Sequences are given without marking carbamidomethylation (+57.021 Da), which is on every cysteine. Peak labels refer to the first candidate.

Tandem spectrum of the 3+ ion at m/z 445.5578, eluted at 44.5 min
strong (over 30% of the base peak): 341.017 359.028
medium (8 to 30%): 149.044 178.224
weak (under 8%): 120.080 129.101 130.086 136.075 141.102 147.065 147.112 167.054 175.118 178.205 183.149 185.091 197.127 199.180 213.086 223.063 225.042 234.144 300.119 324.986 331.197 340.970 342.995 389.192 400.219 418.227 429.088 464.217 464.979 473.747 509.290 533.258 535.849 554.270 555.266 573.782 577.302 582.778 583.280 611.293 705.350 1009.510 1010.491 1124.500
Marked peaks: {"120.080": "immonium F", "129.101": "y1-H2O+", "130.086": "y1-NH3+", "147.112": "y1+", "183.149": "a2+", "234.144": "y2+", "331.197": "y3+", "400.219": "y4-H2O+", "418.227": "y4+", "533.258": "y5+", "611.293": "y10++", "1009.510": "y8+", "1124.500": "y9+"}
First choice: LPDSFK(+114.04)DSPSK - high, 90%
Modifications: a diglycine remnant of ubiquitin on K6; Formula: C58H91N15O21; Calculated mass: 1333.6514 Da; Bonds covered: 8 of 10; Source protein: Stomatin (STOM, P27105); Protein's organism: Homo sapiens

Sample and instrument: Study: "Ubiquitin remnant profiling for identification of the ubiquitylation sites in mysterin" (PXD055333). Species of origin: Homo sapiens. Sample conditions: strain: HEK293T; material: cells; genotype: mysterin RING finger and ATPase mutant (H4014N/K2426A/K2775A) overexpression; extract: K-ε-GG ubiquitin remnant peptide enrichment. Enzyme used for proteolysis: trypsin. The measurements used Orbitrap Fusion Lumos as the mass spectrometer and HCD for fragmentation.